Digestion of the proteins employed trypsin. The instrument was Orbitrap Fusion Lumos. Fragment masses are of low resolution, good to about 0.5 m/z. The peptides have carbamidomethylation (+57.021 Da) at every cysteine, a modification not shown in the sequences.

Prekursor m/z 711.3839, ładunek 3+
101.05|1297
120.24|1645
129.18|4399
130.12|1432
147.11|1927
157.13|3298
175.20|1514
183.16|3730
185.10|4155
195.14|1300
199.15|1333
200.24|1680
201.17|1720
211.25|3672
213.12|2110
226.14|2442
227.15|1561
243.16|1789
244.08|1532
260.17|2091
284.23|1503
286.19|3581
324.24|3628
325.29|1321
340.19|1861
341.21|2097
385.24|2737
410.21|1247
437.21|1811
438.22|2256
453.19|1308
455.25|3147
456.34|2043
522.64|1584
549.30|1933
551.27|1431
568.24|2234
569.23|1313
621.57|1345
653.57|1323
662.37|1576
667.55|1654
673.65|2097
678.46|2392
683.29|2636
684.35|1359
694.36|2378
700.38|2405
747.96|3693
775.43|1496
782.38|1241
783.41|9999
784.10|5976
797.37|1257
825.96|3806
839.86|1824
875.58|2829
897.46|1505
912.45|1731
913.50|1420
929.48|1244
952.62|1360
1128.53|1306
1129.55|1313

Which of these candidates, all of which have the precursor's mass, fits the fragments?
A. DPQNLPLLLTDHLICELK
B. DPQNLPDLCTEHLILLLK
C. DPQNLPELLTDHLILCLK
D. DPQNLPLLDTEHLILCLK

A - DPQNLPLLLTDHLICELK.

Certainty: 99%
Peak identities: 129.18: y1-H2O, 147.11: y1, 185.10: a2, 195.14: b2-H2O or y3++, 213.12: b2, 243.16: y2-NH3, 260.17: y2, 341.21: b3, 437.21: b4-H2O, 438.22: b4-NH3, 455.25: b4, 522.64: y13+++, 549.30: y4, 551.27: b5-NH3, 568.24: b5, 621.57: y10++, 662.37: y5, 775.43: y6, 783.41: y13++ or b14-H2O++, 912.45: y7, 1128.53: y9